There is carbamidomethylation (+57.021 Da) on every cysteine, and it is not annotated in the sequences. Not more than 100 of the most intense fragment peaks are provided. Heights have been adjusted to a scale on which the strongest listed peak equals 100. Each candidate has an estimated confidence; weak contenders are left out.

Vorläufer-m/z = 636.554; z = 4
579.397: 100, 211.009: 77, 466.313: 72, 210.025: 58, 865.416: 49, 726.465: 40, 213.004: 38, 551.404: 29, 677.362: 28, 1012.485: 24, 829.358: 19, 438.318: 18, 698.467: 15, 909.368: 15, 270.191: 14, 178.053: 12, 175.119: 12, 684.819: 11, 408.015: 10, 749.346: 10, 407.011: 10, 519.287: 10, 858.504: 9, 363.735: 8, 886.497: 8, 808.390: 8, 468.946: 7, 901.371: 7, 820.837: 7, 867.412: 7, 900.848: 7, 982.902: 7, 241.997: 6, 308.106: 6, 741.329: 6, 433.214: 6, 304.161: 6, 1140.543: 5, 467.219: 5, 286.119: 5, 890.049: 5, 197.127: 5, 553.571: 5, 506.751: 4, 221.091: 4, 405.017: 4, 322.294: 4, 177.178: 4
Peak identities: 175.119 (y1) | 304.161 (y2) | 519.287 (y4) | 677.362 (y6) | 808.390 (y7) | 865.416 (y8) | 433.214 (y8^2) | 1012.485 (y9) | 506.751 (y9^2) | 1140.543 (y10) | 684.819 (y12^2) | 749.346 (y13^2) | 829.358 (y14^2) | 909.368 (y15^2) | 982.902 (y16^2) | 270.191 (b2) | 466.313 (b4) | 579.397 (b5) | 726.465 (b6) | 363.735 (b6^2) | 886.497 (b7) | 820.837 (y14-NH3^2) | 900.848 (y15-NH3^2) | 438.318 (a4) | 551.404 (a5) | 698.467 (a6) | 858.504 (a7) | 197.127 (int PV) | 308.106 (int FC)
Possible sequences:
1. RIPVIFCCENNQFGMGTSKER, 99%
Theoretical neutral mass: 2542.1879 Da | Backbone bonds with an ion: 15 of 20 | Neutral mass: 2542.187 Da

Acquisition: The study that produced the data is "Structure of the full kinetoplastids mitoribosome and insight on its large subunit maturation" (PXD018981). Species in the dataset: Leishmania tarentolae and Trypanosoma cruzi cruzi. The peptides were measured on Q Exactive.